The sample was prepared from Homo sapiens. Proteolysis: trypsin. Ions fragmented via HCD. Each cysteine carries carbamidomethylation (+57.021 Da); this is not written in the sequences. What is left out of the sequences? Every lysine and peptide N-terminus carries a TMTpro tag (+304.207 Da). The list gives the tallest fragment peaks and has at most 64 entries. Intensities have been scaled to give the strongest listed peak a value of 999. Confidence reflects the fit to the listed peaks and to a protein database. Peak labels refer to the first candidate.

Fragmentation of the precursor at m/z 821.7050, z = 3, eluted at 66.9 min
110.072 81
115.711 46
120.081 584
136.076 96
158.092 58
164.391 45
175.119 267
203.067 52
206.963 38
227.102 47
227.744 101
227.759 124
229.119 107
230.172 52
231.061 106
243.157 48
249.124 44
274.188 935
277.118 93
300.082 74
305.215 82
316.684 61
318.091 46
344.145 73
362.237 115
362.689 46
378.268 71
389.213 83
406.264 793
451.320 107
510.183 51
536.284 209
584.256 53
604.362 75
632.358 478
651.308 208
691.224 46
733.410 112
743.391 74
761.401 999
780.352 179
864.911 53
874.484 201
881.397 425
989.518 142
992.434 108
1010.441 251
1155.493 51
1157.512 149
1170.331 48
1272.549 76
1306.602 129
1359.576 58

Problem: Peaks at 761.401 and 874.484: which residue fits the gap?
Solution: Between the peaks lies a gap of 113.083, matching leucine or isoleucine (L/I), for which the residue mass is 113.084.

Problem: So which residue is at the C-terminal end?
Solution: Arginine [R].

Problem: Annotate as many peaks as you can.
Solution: Imm-F = 120.081 | y1-NH3 = 158.092 | y1 = 175.119 | internal DS = 203.067 | internal PE = 227.102 | internal LD = 229.119 | internal DD = 231.061 | internal FE-CO = 249.124 | y2 = 274.188 | internal FE = 277.118 | internal DDS-H2O = 300.082 | intact tag = 305.215 | internal DDS = 318.091 | internal LDD = 344.145 | a1 = 378.268 | y3 = 389.213 | b1 = 406.264 | y4 = 536.284 | internal PEELD = 584.256 | a3 = 604.362 | b3 = 632.358 | y5 = 651.308 | a4 = 733.410 | b4-H2O = 743.391 | b4 = 761.401 | y6 = 780.352 | b5 = 874.484 | y7 = 881.397 | b6 = 989.518 | y8-H2O = 992.434 | y8 = 1010.441 | y9 = 1157.512 | y10 = 1272.549 | b9 = 1306.602 | y11 = 1359.576

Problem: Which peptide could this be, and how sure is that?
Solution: TPEELDDSDFETEDFDVR, probability 99%

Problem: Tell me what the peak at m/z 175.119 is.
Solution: The signal at m/z 175.119 is annotated y1: the last residue (R), charge 1+.